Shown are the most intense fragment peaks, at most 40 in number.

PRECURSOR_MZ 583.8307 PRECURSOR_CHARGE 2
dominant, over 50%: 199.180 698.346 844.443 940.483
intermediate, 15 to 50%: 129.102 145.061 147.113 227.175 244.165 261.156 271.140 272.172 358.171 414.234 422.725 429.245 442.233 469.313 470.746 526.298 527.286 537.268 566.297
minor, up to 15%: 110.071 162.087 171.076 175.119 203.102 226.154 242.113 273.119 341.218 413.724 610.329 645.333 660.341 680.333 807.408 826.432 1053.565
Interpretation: ILK[+114.0429]DGPPAGGK
Reliability: very strong, 99%
Competing matches: none
Theoretical neutral mass: 1165.6455 Da; Precursor error: +1.1 ppm; Explained intensity: 59%; Cleavages seen: 7 of 10; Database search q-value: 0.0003; Observed mass: 1165.647 Da
What each peak is: 147.113 -> y1+ | 261.156 -> y3+ | 429.245 -> y5+ | 526.298 -> y6+ | 698.346 -> y8+ | 940.483 -> y9+ | 470.746 -> y9++ | 1053.565 -> y10+ | 527.286 -> y10++ | 227.175 -> b2+ | 469.313 -> b3+ | 129.102 -> y1-H2O+ | 566.297 -> y7-NH3+ | 680.333 -> y8-H2O+ | 199.180 -> a2+ | 358.171 -> K[+114.0429]D internal

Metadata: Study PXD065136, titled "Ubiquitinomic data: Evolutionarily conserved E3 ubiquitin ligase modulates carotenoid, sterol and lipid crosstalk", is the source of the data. The sample was obtained from Phaffia rhodozyma. Sample conditions: strain: CBS 6938; material: cells; time: 12 h culture; extract: K-ε-GG ubiquitin remnant peptide enrichment. Protein cleavage by trypsin. Acquisition: HCD on Q Exactive HF-X.